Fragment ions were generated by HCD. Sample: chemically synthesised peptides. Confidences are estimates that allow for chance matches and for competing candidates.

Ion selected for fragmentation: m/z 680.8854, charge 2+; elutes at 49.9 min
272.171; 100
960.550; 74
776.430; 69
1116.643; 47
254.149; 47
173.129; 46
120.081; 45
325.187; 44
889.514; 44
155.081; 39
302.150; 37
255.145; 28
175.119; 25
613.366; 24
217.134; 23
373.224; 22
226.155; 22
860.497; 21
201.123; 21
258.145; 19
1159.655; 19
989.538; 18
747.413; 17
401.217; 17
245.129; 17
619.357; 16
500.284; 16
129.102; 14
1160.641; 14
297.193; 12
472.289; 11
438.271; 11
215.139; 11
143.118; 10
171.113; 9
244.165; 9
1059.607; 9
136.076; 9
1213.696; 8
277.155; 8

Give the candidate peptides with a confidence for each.
FPGVAIYLVEPR
Certainty: 0.99
Alternative assignments: -

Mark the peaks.
immonium F at 120.08; immonium Y at 136.08; int(VA-CO) at 143.12; int(PG) at 155.08; int(VA) at 171.11; y1 at 175.12; a2 at 217.13; b2 at 245.13; int(PGV) at 254.15; y2-NH3 at 255.15; y2 at 272.17; int(IY) at 277.16; b3 at 302.15; int(PGVA) at 325.19; a4 at 373.22; b4 at 401.22; int(PGVAI) at 438.27; y4 at 500.28; y5 at 613.37; y6 at 776.43; y7 at 889.51; b9 at 960.55; y10 at 1116.64; y11 at 1213.70
Probably mixed in: SIGLELQFSIPR/2 at m/z 680.38, with b2 at 201.12; b3 at 258.15; y4 at 472.29; y5 at 619.36; y6 at 747.41; y7 at 860.50; y8 at 989.54